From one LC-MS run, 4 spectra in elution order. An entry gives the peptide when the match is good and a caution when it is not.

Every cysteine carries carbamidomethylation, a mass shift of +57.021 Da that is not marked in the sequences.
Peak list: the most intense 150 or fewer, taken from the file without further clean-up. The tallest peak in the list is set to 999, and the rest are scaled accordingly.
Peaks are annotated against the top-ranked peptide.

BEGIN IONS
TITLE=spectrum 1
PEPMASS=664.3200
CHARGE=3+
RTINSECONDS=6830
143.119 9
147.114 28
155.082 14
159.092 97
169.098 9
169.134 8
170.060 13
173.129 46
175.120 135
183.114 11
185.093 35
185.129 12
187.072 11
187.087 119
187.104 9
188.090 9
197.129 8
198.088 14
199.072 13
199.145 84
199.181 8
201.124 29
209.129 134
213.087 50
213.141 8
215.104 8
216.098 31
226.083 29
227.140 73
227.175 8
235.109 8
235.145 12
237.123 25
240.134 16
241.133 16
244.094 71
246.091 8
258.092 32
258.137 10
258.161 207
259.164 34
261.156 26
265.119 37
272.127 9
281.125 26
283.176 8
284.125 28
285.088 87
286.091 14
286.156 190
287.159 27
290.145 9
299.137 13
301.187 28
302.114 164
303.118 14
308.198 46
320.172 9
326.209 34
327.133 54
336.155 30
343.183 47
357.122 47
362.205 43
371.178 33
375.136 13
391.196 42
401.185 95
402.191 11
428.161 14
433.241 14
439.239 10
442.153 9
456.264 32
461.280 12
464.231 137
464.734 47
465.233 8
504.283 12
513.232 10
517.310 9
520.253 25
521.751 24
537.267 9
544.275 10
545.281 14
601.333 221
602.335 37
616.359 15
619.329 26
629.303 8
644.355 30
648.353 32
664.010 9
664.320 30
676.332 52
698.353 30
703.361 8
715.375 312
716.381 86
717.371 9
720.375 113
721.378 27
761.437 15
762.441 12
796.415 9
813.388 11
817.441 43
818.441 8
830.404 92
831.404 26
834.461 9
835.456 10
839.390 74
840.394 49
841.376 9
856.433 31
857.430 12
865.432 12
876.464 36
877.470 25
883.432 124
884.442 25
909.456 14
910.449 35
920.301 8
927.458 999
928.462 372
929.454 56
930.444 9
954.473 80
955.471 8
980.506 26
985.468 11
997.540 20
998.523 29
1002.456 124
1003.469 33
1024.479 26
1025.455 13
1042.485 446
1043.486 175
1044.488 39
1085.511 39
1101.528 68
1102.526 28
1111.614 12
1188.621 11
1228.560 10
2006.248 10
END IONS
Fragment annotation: 175.120 y1; 290.145 y2; 391.196 y3; 504.283 y4; 601.333 y5; 715.375 y6; 830.404 y7; 927.458 y8; 464.231 y8++; 1042.485 y9; 521.751 y9++; 1228.560 y10; 698.353 y6-NH3; 1024.479 y9-H2O; 1025.455 y9-NH3; 513.232 y9-NH3++; 371.178 b3-H2O; 664.320 parent+++; 185.093 int. DP-CO; 213.087 int. DP; 258.161 int. VW-CO; 286.156 int. VW; 302.114 int. WD; 327.133 int. PDN; 401.185 int. VWD; 537.267 int. PDNPL; 159.092 Imm-W; 259.164 int. VW-CO isotope; 287.159 int. VW isotope; 303.118 int. WD isotope; 402.191 int. VWD isotope; 464.734 y8++ isotope; 465.233 y8++ 2nd isotope; 602.335 y5 isotope; 716.381 y6 isotope; 831.404 y7 isotope; 928.462 y8 isotope; 1043.486 y9 isotope; 1044.488 y9 2nd isotope
Sequence: KMEM(+15.99)KVWDPDNPLTDR
ID confidence: 0.75
Other candidates: KM(+15.99)EMKVWDPDNPLTDR, 0.20
Measured neutral mass: 1989.938 Da

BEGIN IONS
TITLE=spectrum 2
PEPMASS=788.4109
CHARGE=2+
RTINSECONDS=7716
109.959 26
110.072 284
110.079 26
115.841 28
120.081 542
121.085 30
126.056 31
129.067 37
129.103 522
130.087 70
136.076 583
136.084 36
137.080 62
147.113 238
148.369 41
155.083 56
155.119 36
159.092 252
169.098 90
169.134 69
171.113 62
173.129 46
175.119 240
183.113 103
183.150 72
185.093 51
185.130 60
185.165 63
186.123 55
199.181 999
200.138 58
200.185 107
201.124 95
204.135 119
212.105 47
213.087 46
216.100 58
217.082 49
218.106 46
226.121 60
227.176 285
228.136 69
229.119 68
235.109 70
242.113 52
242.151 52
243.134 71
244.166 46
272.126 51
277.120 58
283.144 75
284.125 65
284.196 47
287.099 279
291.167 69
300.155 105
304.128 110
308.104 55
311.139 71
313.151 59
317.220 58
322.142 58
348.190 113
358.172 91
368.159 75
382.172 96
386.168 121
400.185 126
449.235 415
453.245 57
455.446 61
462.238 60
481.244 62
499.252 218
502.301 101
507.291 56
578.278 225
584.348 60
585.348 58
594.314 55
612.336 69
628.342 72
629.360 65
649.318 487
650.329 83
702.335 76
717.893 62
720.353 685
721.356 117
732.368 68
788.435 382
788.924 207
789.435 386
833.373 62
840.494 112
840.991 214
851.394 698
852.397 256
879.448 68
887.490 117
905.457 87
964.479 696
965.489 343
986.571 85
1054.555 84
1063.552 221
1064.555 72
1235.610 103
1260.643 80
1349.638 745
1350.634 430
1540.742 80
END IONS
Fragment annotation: 147.113 y1; 204.135 y2; 291.167 y3; 348.190 y4; 449.235 y5; 578.278 y6; 649.318 y7; 720.353 y8; 851.394 y9; 964.479 y10; 1063.552 y11; 1235.610 y13; 1349.638 y15; 227.176 b2; 284.196 b3; 612.336 b7; 129.103 y1-H2O; 130.087 y1-NH3; 186.123 y2-H2O; 702.335 y8-H2O; 199.181 a2; 171.113 int. LG; 228.136 int. LGG; 272.126 int. GDV; 287.099 int. GGGD; 200.185 a2 isotope; 721.356 y8 isotope; 852.397 y9 isotope; 965.489 y10 isotope; 1064.555 y11 isotope; 1350.634 y15 isotope
Sequence: ILGGGDVLMAAETGSGK
ID confidence: 0.99
Measured neutral mass: 1574.807 Da
Residues whose order the peaks leave open: G5-D6

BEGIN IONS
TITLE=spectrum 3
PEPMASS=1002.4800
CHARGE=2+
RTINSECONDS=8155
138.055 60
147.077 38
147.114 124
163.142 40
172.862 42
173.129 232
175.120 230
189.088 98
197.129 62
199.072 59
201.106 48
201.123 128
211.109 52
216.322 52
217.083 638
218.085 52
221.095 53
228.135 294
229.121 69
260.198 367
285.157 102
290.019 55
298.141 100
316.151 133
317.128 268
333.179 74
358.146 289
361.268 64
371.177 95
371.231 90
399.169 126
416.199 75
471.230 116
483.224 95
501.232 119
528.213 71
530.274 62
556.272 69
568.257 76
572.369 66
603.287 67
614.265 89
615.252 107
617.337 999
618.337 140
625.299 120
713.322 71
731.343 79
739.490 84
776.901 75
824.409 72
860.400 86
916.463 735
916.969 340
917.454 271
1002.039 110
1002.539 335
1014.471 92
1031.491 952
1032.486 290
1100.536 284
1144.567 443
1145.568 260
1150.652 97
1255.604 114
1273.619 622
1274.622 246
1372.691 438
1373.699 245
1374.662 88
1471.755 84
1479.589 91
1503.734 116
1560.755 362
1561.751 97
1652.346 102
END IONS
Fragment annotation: 147.114 y1; 260.198 y2; 617.337 y5; 916.463 y8; 1031.491 y9; 1144.567 y10; 1273.619 y11; 1372.691 y12; 1503.734 y13; 1560.755 y14; 217.083 b2; 316.151 b3; 501.232 b5; 731.343 b7; 860.400 b8; 371.231 y3-H2O; 1014.471 y9-NH3; 1255.604 y11-H2O; 199.072 b2-H2O; 298.141 b3-H2O; 483.224 b5-H2O; 614.265 b6-H2O; 615.252 b6-NH3; 713.322 b7-H2O; 189.088 a2; 201.123 int. EV-CO; 211.109 int. EV-H2O; 228.135 int. VQ; 229.121 int. EV; 285.157 int. VQG; 317.128 int. QGM; 358.146 int. PME; 416.199 int. VQGM; 471.230 int. PMEI; 218.085 b2 isotope; 618.337 y5 isotope; 1032.486 y9 isotope; 1145.568 y10 isotope; 1274.622 y11 isotope; 1373.699 y12 isotope; 1561.751 y14 isotope
Sequence: SEVQGMVELN(+0.98)GNQPMEIK
ID confidence: 0.85
Other candidates: SEVQGMVELNGNQ(+0.98)PMEIK, 0.05; SEVQGMVELNGN(+0.98)QPMEIK, 0.05
Measured neutral mass: 2002.945 Da
Residues whose order the peaks leave open: S1-E2, G11-Q13, P14-E16

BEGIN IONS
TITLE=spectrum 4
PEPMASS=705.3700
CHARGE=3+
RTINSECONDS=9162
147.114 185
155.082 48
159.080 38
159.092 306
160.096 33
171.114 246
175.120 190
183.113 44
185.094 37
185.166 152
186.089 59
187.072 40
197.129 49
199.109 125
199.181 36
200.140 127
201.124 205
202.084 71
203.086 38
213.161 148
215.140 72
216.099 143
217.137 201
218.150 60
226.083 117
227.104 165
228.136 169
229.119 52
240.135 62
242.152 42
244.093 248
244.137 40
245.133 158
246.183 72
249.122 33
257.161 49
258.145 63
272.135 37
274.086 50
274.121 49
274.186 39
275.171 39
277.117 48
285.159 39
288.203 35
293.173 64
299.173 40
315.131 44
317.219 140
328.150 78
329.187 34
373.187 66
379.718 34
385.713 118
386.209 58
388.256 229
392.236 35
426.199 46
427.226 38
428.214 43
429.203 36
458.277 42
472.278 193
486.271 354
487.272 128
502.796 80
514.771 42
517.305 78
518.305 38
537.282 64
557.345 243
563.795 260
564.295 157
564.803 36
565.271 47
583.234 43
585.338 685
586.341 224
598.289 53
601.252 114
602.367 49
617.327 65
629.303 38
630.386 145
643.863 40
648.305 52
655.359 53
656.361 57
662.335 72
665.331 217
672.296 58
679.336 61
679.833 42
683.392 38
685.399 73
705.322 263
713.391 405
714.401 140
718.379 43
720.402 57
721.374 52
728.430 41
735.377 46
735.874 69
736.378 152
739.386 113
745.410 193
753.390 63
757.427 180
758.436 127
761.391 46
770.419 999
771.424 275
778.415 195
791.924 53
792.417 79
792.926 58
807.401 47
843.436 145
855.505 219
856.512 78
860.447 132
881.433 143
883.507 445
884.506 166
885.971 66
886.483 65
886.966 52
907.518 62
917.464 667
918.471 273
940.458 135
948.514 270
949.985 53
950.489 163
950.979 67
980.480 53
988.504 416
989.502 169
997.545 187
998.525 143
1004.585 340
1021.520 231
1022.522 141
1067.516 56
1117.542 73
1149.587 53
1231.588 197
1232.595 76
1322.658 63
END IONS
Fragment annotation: 147.114 y1; 218.150 y2; 317.219 y3; 388.256 y4; 517.305 y5; 630.386 y6; 745.410 y7; 860.447 y8; 917.464 y9; 988.504 y10; 1117.542 y11; 1231.588 y12; 272.135 b2; 373.187 b3; 486.271 b4; 585.338 b5; 293.173 b5++; 713.391 b6; 770.419 b7; 385.713 b7++; 883.507 b8; 997.545 b9; 563.795 b10++; 200.140 y2-H2O; 201.124 y2-NH3; 753.390 b7-NH3; 940.458 b18-NH3++; 244.137 a2; 458.277 a4; 557.345 a5; 685.399 a6; 855.505 a8; 171.114 int. GL; 185.166 int. LV-CO; 186.089 int. QG; 197.129 int. TL-H2O; 213.161 int. LV; 215.140 int. TL; 216.099 int. NE-CO; 226.083 int. NE-H2O; 228.136 int. VQ; 229.119 int. DL; 242.152 int. AVA; 244.093 int. NE; 285.159 int. VQG; 299.173 int. QGL; 315.131 int. NEA; 428.214 int. LNEA; 429.203 int. DLEA; 487.272 b4 isotope; 518.305 y5 isotope; 564.295 b10++ isotope; 586.341 b5 isotope; 714.401 b6 isotope; 771.424 b7 isotope; 856.512 a8 isotope; 884.506 b8 isotope; 918.471 y9 isotope; 989.502 y10 isotope; 1232.595 y12 isotope
Sequence: RDTLVQGLNEAGDDLEAVAK
ID confidence: 0.90
Measured neutral mass: 2113.088 Da
Residues whose order the peaks leave open: R1-D2

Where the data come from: Material from Homo sapiens was analysed. Conditions of this sample: material: colon mucosa biopsy (sigmoid); clinical group: ulcerative colitis (non-inflamed tissue); method: nanoLC C18, Q Exactive Plus, positive DDA, label-free. Spectra were acquired by HCD fragmentation.